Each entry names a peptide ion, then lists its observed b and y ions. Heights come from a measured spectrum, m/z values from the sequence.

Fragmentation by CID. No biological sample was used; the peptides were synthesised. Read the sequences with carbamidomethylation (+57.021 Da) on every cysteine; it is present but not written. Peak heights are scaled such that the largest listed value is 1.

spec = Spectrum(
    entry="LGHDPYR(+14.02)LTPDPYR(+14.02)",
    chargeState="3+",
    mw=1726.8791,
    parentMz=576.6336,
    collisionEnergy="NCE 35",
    productMz=[189.135, 212.103, 282.642, 308.172, 331.169, 423.199, 427.219, 449.251, 483.761, 520.251, 523.293, 534.285, 564.278, 604.825, 640.325, 653.351, 661.330, 683.315, 688.852, 710.865, 762.378, 770.383, 779.394, 807.905, 1067.563],
    y=[0.030, 0.010, 0.010, 0.050, 0.040, 0.160, 0.030, 0.540, 0.080, 1.000, 0.010, 0.360, 0.110, 0.020, 0.270, 0.670, 0.180, 0.030, 0.010, 0.360, 0.010, 0.020, 0.030, 0.030, 0.020],
    assignment=["y1", "b4++", "y4++", "b3", "y5++", "b4", "b7++", "y3", "b8++", "b5", "y8++", "b9++", "y4", "y9++", "b11++", "y10++", "y5", "b6", "b12++", "y11++", "y6", "b13++", "y12++", "y13++", "b9"]
)

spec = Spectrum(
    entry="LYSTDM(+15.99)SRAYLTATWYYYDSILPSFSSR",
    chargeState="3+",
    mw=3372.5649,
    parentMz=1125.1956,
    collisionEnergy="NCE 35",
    productMz=[349.183, 496.251, 583.283, 680.336, 793.420, 795.877, 888.917, 892.420, 906.504, 970.430, 993.536, 1028.986, 1041.467, 1051.980, 1085.528, 1108.563, 1191.025, 1204.530, 1234.541, 1271.627, 1291.083, 1317.614, 1347.625, 1396.152, 1397.663, 1418.662, 1434.690, 1489.699, 1505.700, 1513.202, 1556.718, 1590.747, 1597.753, 1600.234, 1776.826, 1783.833],
    y=[0.010, 0.020, 0.020, 1.000, 0.590, 0.060, 0.020, 0.030, 0.080, 0.060, 0.080, 0.050, 0.030, 0.050, 0.020, 0.100, 0.030, 0.040, 0.060, 0.090, 0.200, 0.050, 0.560, 0.020, 0.020, 0.020, 0.090, 0.020, 0.020, 0.020, 0.010, 0.020, 0.040, 0.020, 0.020, 0.010],
    assignment=["y3", "y4", "y5", "y6", "y7", "b14++", "b15++", "y14++", "y8", "b8", "y9", "y17++", "b9", "b17++", "y18++", "y10", "b19++", "b10", "b20++", "y11", "b21++", "b11", "b22++", "b23++", "y23++", "b12", "y12", "b13", "y25++", "b25++", "b26++", "b14", "y13", "b27++", "b15", "y14"]
)

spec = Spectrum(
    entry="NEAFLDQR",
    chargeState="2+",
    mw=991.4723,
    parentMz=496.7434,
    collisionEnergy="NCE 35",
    productMz=[175.119, 244.093, 303.178, 315.130, 339.682, 375.201, 418.204, 439.722, 462.198, 531.289, 575.282, 678.357, 690.309, 749.394, 818.368, 878.437],
    y=[0.050, 0.520, 0.300, 0.890, 0.020, 0.140, 0.340, 0.140, 0.340, 0.930, 0.150, 0.810, 0.180, 1.000, 0.040, 0.080],
    assignment=["y1", "b2", "y2", "b3", "y5++", "y6++", "y3", "y7++", "b4", "y4", "b5", "y5", "b6", "y6", "b7", "y7"]
)

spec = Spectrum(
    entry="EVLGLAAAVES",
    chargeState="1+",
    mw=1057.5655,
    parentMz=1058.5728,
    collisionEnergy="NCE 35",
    productMz=[512.308, 547.272, 583.345, 654.382, 717.378, 725.419, 824.488, 830.462, 929.530, 953.530],
    y=[0.020, 0.010, 0.060, 0.130, 0.020, 0.450, 1.000, 0.040, 0.020, 0.710],
    assignment=["b5", "y6", "b6", "b7", "y8", "b8", "b9", "y9", "y10", "b10"]
)

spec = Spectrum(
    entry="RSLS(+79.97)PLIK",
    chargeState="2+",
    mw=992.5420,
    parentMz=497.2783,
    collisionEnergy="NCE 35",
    productMz=[147.113, 235.670, 244.140, 260.197, 262.615, 311.141, 319.170, 357.224, 367.683, 373.281, 375.712, 419.228, 424.225, 470.334, 524.223, 621.276, 637.332, 734.360, 750.416, 837.448, 847.444],
    y=[0.280, 0.040, 0.070, 0.520, 0.100, 0.110, 0.060, 0.050, 0.040, 0.070, 0.070, 0.130, 0.040, 1.000, 0.190, 0.060, 0.320, 0.980, 0.540, 0.070, 0.850],
    assignment=["y1", "y4++", "b2", "y2", "b4++", "b5++", "y5++", "b3", "b6++", "y3", "y6++", "y7++", "b7++", "y4", "b4", "b5", "y5", "b6", "y6", "y7", "b7"]
)

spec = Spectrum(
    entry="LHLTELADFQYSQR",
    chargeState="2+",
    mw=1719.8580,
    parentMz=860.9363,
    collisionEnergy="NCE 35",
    productMz=[251.150, 364.234, 390.210, 447.240, 465.282, 472.217, 553.273, 564.278, 584.803, 594.325, 628.799, 666.335, 679.323, 681.331, 707.409, 709.851, 735.865, 773.880, 778.446, 804.394, 828.400, 893.473, 943.427, 1014.464, 1040.541, 1127.548, 1168.600, 1256.591, 1331.663, 1357.638, 1418.695, 1470.722, 1546.754],
    y=[0.195, 0.342, 0.146, 0.171, 0.073, 0.146, 0.366, 0.024, 0.024, 0.293, 0.049, 0.049, 0.122, 0.293, 0.683, 0.122, 0.098, 0.195, 0.561, 0.268, 0.878, 0.244, 0.708, 0.927, 0.195, 0.610, 0.439, 0.219, 0.171, 0.854, 0.073, 1.000, 0.098],
    assignment=["b2", "b3", "y3", "b8++", "b4", "y7++", "y4", "y9++", "b10++", "b5", "y10++", "b11++", "y11++", "y5", "b6", "b12++", "y12++", "b13++", "b7", "y13++", "y6", "b8", "y7", "y8", "b9", "y9", "b10", "y10", "b11", "y11", "b12", "y12", "b13"]
)

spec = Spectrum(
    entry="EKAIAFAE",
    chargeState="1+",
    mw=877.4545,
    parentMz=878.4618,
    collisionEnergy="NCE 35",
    productMz=[258.145, 329.182, 366.166, 442.266, 513.303, 550.287, 621.324, 660.372, 731.409, 749.419],
    y=[0.048, 0.181, 0.060, 0.193, 0.277, 0.157, 0.181, 0.687, 1.000, 0.096],
    assignment=["b2", "b3", "y3", "b4", "b5", "y5", "y6", "b6", "b7", "y7"]
)

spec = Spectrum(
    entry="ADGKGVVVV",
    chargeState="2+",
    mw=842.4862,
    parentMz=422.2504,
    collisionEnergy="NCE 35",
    productMz=[187.071, 217.155, 300.708, 316.223, 363.711, 372.188, 528.278, 600.408, 627.346, 657.429, 726.414],
    y=[0.041, 0.224, 0.010, 0.061, 0.612, 0.092, 0.112, 0.010, 0.479, 0.102, 1.000],
    assignment=["b2", "y2", "y6++", "y3", "b8++", "b4", "b6", "y6", "b7", "y7", "b8"]
)